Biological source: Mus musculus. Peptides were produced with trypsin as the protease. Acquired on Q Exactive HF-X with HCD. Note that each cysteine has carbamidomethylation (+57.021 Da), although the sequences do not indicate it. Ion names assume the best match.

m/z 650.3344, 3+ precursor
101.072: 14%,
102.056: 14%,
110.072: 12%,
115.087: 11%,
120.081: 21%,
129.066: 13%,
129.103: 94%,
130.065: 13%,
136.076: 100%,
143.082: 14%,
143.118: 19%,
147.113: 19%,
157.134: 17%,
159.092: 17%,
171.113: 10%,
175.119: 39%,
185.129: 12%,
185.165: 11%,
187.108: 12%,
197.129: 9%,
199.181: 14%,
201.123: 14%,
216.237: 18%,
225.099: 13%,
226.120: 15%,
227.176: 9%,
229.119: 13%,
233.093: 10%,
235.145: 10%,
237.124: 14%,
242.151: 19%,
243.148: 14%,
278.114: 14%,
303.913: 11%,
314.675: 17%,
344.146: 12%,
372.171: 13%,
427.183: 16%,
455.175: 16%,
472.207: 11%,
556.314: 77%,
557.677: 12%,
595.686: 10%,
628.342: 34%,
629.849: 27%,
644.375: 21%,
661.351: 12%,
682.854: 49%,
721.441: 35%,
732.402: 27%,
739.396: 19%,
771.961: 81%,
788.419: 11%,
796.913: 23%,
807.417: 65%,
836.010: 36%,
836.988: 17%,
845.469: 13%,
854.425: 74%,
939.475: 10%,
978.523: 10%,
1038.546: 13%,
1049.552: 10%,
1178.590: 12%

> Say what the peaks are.
101.072 a2, 102.056 immonium E, 129.066 b2, 136.076 immonium Y, 175.119 y1, 242.151 b3, 344.146 int. IDD, 472.207 b5, 682.854 y11++, 739.396 y12++, 796.913 y13++, 807.417 y6, 854.425 y14++, 939.475 y16++, 1049.552 y8, 1178.590 y9

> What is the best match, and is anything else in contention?
* AGIDDISVENKPLYQMR 0.99

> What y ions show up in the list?
y1, y6, y8, y9, y11, y12, y13, y14 and y16.

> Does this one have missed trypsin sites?
No, none.

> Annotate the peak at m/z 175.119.
The signal at m/z 175.119 is annotated y1: the last residue (R), charge 1+.